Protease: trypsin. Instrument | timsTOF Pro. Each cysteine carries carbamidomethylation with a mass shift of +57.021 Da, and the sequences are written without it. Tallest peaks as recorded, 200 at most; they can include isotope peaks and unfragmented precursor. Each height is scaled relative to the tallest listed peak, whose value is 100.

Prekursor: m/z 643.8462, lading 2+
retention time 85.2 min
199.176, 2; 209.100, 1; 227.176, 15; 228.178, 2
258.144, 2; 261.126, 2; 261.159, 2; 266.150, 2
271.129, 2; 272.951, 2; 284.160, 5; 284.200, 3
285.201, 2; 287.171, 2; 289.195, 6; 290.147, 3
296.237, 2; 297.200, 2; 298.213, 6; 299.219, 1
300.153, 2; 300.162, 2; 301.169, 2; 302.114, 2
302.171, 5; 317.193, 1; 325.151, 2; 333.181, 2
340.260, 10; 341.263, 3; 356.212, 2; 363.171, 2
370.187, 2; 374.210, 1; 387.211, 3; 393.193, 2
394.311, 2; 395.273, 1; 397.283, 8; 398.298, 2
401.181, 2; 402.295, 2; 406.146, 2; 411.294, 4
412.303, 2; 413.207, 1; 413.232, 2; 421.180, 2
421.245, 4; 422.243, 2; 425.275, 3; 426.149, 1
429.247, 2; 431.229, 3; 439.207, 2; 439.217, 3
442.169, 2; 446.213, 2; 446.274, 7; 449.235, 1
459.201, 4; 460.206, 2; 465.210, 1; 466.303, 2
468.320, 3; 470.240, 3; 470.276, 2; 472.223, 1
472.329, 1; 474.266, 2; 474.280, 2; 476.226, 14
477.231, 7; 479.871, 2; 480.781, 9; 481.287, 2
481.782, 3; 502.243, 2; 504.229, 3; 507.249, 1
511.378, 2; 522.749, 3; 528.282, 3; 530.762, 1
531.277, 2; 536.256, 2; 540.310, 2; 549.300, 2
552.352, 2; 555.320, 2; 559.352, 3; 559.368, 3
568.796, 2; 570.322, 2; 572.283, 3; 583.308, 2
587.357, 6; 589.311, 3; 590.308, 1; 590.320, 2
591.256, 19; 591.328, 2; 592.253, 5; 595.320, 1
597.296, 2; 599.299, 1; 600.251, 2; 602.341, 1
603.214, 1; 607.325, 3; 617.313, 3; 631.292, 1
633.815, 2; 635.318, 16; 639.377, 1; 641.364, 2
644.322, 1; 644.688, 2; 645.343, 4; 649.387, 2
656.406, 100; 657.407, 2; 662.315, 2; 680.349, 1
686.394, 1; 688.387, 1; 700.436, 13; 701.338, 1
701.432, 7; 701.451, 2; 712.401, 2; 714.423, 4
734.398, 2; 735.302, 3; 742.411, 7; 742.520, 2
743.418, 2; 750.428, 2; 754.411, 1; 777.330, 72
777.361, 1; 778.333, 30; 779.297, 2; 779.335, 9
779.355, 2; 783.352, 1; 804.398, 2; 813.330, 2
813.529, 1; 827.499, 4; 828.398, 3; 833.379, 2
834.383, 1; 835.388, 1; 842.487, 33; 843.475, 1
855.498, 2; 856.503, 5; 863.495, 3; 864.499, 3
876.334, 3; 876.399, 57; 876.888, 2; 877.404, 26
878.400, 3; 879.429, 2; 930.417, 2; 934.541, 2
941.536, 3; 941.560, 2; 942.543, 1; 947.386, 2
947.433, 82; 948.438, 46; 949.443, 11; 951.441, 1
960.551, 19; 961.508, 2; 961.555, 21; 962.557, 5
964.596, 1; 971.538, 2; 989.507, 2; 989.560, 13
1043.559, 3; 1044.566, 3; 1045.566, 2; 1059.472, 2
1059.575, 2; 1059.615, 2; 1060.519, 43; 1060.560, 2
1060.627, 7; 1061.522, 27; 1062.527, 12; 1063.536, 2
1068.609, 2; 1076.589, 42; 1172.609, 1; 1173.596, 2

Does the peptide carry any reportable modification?
No, nothing to report.

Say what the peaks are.
199.18 a2, 227.18 b2, 228.18 b2 iso1, 290.15 y2, 298.21 int LIA, 299.22 int LIA iso1, 340.26 b3, 341.26 b3 iso1, 397.28 int LIAV, 401.18 int VWD, 411.29 b4, 459.20 y3-NH3, 460.21 y3-NH3 iso1, 465.21 y7-H2O 2+, 470.28 int IAVW, 476.23 y3, 477.23 y3 iso1, 530.76 y8 2+, 591.26 y4, 777.33 y5, 778.33 y5 iso1, 779.34 y5 iso2, 876.40 y6, 877.40 y6 iso1, 878.40 y6 iso2, 930.42 y7-NH3, 947.43 y7, 948.44 y7 iso1, 949.44 y7 iso2, 1060.52 y8, 1061.52 y8 iso1, 1062.53 y8 iso2, 1063.54 y8 iso3, 1173.60 y9

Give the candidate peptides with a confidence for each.
LLIAVWDWDR - almost certain, 99%
Probably co-isolated: LEGMITIFFSK [z=2] - 300.15 b3, 528.28 y4, 641.36 y5, 742.41 y6, 855.50 y7, 1043.56 y9